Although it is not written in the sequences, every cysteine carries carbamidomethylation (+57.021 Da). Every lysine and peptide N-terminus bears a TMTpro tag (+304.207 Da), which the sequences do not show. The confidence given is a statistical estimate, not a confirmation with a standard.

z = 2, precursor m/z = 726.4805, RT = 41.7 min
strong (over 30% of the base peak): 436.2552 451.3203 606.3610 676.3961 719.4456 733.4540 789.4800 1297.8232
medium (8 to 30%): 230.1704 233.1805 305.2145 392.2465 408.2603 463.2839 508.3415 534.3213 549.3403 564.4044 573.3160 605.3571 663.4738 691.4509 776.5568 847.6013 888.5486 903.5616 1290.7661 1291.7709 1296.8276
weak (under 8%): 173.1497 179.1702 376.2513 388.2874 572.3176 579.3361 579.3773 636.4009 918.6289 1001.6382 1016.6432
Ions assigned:
451.3203,y1
564.4044,y2
663.4738,y3
776.5568,y4
847.6013,y5
918.6289,y6
392.2465,b1
463.2839,b2
534.3213,b3
605.3571,b4
676.3961,b5
789.4800,b6
888.5486,b7
1001.6382,b8
305.2145,cleaved tag
Sequence: SAAAALVLK (99%)
Modifications: only the fixed ones
Theoretical neutral mass: 1450.9368 Da
Precursor mass error: +6.6 ppm
Matched intensity: 38%
Species: Homo sapiens
Precursor neutral mass: 1450.946 Da

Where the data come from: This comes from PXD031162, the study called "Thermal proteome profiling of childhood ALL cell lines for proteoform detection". Taxon: Homo sapiens. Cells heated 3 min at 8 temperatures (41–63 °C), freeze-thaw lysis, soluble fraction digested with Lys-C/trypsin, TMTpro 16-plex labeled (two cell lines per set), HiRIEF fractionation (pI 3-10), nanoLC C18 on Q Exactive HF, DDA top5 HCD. Conditions of this sample: material: cells; health: childhood B cell precursor acute lymphoblastic leukemia; extract: soluble protein after heat treatment; fraction: 56. The proteins were cleaved with trypsin. Measured on Q Exactive HF (HCD).